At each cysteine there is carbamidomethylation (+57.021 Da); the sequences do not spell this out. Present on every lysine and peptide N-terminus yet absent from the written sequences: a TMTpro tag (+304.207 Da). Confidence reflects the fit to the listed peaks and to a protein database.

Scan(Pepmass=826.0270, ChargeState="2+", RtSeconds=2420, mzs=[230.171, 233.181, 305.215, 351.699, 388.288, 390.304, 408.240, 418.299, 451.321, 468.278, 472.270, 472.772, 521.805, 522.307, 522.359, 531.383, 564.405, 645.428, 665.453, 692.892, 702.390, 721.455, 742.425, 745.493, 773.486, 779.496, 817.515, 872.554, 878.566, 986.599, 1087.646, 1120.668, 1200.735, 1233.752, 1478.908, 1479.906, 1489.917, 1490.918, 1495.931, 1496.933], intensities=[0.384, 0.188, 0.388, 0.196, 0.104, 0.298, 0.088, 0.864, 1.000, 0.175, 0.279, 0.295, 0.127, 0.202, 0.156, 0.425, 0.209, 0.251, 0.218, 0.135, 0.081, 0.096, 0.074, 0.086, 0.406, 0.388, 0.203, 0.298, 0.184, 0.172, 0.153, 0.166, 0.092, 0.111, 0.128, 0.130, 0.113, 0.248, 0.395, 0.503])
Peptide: LINQVNTIK
Confidence in the match: 99%
Alternatives: -
Calculated monoisotopic mass: 1650.0325 Da | Share of listed intensity explained: 59% | Bond coverage: 8 of 8 | Residues the ladder does not order: none
Fragment matches:
305.22 intact tag
390.30 a1+
418.30 b1+
451.32 y1+
531.38 b2+
564.41 y2+
645.43 b3+
665.45 y3+
745.49 a4+
773.49 b4+
779.50 y4+
817.52 parent-NH3++
872.55 b5+
878.57 y5+
986.60 b6+
1087.65 b7+
1120.67 y7+
1200.74 b8+
1233.75 y8+

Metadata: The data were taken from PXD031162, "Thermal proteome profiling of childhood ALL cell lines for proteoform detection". Sample source (organism): Homo sapiens. Experimental condition: material: cells; health: childhood B cell precursor acute lymphoblastic leukemia; extract: soluble protein after heat treatment; fraction: 56. The digestion used trypsin. Peptides were fragmented with HCD and the spectra were recorded on Q Exactive HF.